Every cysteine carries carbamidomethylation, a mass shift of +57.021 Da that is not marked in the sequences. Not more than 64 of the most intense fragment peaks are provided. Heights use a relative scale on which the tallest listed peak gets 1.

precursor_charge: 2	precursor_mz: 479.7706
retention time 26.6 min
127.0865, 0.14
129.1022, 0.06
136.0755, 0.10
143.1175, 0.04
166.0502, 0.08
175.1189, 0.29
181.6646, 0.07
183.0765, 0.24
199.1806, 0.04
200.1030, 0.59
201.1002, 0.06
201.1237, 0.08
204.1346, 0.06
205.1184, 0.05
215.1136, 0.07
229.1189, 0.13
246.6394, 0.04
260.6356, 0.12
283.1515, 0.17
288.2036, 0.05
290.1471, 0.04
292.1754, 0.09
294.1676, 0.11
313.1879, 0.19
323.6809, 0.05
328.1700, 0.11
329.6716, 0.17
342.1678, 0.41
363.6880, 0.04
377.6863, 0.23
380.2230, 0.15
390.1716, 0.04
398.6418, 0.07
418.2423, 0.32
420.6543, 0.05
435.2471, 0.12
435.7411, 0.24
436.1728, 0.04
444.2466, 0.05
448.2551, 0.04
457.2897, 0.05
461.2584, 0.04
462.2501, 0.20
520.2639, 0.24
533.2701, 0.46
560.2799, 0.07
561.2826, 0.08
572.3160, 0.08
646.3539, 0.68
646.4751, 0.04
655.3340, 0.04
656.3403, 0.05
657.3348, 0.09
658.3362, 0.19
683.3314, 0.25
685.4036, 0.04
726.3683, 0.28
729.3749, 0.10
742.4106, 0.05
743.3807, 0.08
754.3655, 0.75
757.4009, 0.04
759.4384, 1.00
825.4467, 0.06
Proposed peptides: {"AQLIDKDR": "99%"}
Modified residues: none | Chemical formula: C40H71N13O14 | Bonds covered: 6 of 7 | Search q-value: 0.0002 | Source protein: 3-hydroxyisobutyryl-CoA hydrolase (echA9, O53419) | Location: 308-315 | Observed mass: 957.527 Da
Ion assignments: y1 (175.1189), b2-NH3 (183.0765), b2 (200.1030), internal ID-CO (201.1237), internal ID (229.1189), y2 (290.1471), b3 (313.1879), y5 2+ (323.6809), y6 2+ (380.2230), y3 (418.2423), y7-H2O 2+ (435.2471), y7-NH3 2+ (435.7411), y4 (533.2701), y5 (646.3539), y6-NH3 (742.4106), y6 (759.4384)

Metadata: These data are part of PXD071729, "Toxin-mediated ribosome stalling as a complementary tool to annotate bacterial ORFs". The sample was sourced from Mycobacterium tuberculosis H37Rv. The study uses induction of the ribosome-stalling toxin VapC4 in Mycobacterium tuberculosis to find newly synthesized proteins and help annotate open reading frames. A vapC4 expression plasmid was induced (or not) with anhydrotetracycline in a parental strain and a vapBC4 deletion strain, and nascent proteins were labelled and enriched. Protease used: trypsin. The mass spectrometer used for acquisition was Orbitrap Eclipse.